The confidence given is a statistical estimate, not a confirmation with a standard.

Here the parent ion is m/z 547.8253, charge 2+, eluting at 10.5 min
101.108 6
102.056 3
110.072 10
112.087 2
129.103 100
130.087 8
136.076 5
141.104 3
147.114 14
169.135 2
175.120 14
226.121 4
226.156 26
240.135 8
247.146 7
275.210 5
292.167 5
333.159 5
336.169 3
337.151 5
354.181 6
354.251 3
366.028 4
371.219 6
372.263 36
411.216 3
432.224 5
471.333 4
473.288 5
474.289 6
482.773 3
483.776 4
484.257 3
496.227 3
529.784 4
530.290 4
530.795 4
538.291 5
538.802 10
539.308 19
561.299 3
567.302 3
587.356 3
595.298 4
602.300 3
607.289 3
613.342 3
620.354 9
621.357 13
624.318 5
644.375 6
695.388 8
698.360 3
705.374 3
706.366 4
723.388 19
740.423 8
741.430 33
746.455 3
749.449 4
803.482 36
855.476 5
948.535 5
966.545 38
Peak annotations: 147.114: y_1, 275.210: y_2, 372.263: y_3, 471.333: y_4, 746.455: y_6, 803.482: y_7, 966.545: y_8, 483.776: y_8^2, 292.167: b_2, 624.318: b_5, 723.388: b_6, 948.535: b_8, 129.103: y_1-H2O, 130.087: y_1-NH3, 354.251: y_3-H2O, 607.289: b_5-NH3, 705.374: b_6-H2O, 706.366: b_6-NH3, 101.108: a_1, 695.388: a_6, 539.308: prec-NH3^2, 333.159: internal-GFQ, 432.224: internal-GFQV, 136.076: imm. Y
Assignment: KYGFQVPKK 0.99
PTMs: none
Precursor mass error: +7.0 ppm
Intensity explained: 57%
Cleavages seen: 7 of 8
Protein's organism: Acididesulfobacillus acetoxydans
Precursor neutral mass: 1093.636 Da
Order taken from the database: F4-Q5

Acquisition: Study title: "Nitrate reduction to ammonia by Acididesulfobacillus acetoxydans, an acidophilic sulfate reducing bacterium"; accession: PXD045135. Origin (species): Acididesulfobacillus acetoxydans. Conditions of this sample: strain: DSM 29876; material: cells; medium: anoxic basal medium with glycerol and yeast extract; time: mid-exponential phase; treatment: sulfate as electron acceptor (20 mM sulfate). Digestion enzyme: trypsin. How were the spectra acquired? On Orbitrap Exploris 480, using HCD.